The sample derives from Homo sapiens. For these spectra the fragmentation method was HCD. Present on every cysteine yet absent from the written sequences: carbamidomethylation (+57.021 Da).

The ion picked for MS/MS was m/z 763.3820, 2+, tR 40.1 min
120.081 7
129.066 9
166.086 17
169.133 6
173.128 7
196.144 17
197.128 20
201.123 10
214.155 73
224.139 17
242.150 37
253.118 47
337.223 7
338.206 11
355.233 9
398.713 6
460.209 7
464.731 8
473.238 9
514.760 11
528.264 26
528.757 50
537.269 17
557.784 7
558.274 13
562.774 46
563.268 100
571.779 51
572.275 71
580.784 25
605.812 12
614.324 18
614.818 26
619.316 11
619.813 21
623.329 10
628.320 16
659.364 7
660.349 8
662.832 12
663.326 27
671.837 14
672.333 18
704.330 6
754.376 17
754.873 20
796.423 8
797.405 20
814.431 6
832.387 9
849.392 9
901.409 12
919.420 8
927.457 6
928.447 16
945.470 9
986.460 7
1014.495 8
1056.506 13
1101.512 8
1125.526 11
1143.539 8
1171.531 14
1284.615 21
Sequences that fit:
1. QIIANHHMQSISF (prob. 99%)
Modifications: none; Elemental formula: C67H104N20O19S; Neutral mass: 1524.749 Da
Identified fragments: imm F at 120.081, y1 at 166.086, int SI-CO at 173.128, int SI at 201.123, a2 at 214.155, b2-H2O at 224.139, b2 at 242.150, y2 at 253.118, b3-H2O at 337.223, b3-NH3 at 338.206, b3 at 355.233, b7-H2O^2 at 398.713, b8-NH3^2 at 464.731, b8^2 at 473.238, b9-H2O^2 at 528.264, b9-NH3^2 at 528.757, b9^2 at 537.269, b10-H2O^2 at 571.779, b10-NH3^2 at 572.275, b10^2 at 580.784, b11-H2O^2 at 628.320, b6-H2O at 659.364, b6-NH3 at 660.349, b12-H2O^2 at 671.837, b12-NH3^2 at 672.333, p-H2O^2 at 754.376, p-NH3^2 at 754.873, b7-H2O at 796.423, b7-NH3 at 797.405, b7 at 814.431, y7 at 849.392, b8-H2O at 927.457, b8-NH3 at 928.447, b8 at 945.470, b9-NH3 at 1056.506, b10-NH3 at 1143.539, y10 at 1171.531, y11 at 1284.615